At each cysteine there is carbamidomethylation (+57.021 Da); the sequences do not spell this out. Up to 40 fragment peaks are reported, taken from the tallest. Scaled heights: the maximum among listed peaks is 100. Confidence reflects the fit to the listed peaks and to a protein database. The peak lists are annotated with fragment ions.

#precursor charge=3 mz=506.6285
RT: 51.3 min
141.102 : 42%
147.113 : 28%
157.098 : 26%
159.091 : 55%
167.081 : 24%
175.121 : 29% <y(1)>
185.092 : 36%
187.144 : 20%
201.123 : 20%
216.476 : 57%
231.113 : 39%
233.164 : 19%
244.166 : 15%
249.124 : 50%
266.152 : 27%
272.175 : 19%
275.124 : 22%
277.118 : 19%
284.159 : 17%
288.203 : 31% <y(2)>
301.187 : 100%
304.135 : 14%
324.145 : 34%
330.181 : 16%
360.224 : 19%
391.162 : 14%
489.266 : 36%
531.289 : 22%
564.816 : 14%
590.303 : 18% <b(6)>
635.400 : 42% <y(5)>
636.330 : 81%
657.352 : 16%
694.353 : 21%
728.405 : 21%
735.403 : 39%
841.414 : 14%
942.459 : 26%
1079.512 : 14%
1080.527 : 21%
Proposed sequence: GHQGPLPPVPLHLR (good, 90%)
Modified residues: none; Chemical formula: C70H112N22O16; Monoisotopic mass: 1516.8627 Da; Error: +0.7 ppm; Cleavages seen: 4 of 13; From protein: ATPase WRNIP1 (WRNIP1, A6QR70); Order not shown by the fragments: G1-L6, P7-V9, P10-H12

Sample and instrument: The sample was sourced from Bos taurus. Experimental condition: material: anterior pituitary; treatment: high plane of nutrition; time: 21 weeks of age. Digestion enzyme: trypsin. How were the spectra acquired? On Q Exactive HF, using HCD.